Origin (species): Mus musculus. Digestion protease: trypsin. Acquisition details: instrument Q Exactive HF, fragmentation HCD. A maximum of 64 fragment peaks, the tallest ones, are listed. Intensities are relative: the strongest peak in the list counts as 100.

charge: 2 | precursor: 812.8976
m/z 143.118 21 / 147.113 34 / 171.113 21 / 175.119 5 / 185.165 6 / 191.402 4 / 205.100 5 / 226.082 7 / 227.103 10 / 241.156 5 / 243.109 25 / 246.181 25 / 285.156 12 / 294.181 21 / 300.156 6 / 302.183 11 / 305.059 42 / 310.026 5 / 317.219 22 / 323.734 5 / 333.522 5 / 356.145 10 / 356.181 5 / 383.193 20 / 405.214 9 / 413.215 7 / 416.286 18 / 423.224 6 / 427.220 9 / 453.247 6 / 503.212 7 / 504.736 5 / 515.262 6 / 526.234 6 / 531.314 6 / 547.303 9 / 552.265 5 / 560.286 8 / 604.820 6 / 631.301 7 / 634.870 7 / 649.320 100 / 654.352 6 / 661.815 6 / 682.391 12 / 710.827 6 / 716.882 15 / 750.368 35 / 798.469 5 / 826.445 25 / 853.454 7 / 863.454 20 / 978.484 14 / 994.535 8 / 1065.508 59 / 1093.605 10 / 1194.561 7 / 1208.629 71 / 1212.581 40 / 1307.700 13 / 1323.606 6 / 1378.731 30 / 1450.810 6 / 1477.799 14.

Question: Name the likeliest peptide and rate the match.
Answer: GLNQFSDLTPEEFK (99%)

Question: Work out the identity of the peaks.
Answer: 147.113 = y1 | 294.181 = y2 | 423.224 = y3 | 552.265 = y4 | 649.320 = y5 | 750.368 = y6 | 863.454 = y7 | 978.484 = y8 | 1065.508 = y9 | 1212.581 = y10 | 171.113 = b2 | 285.156 = b3 | 413.215 = b4 | 560.286 = b5 | 405.214 = y3-H2O | 1194.561 = y10-H2O | 1323.606 = y11-NH3 | 661.815 = y11-H2O(2+) | 143.118 = a2 | 227.103 = internal-PE | 243.109 = internal-NQ | 356.145 = internal-PEE | 427.220 = internal-DLTP | 503.212 = internal-PEEF

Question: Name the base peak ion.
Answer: It is y5 at m/z 649.320: the last 5 residues (PEEFK), charge 1+.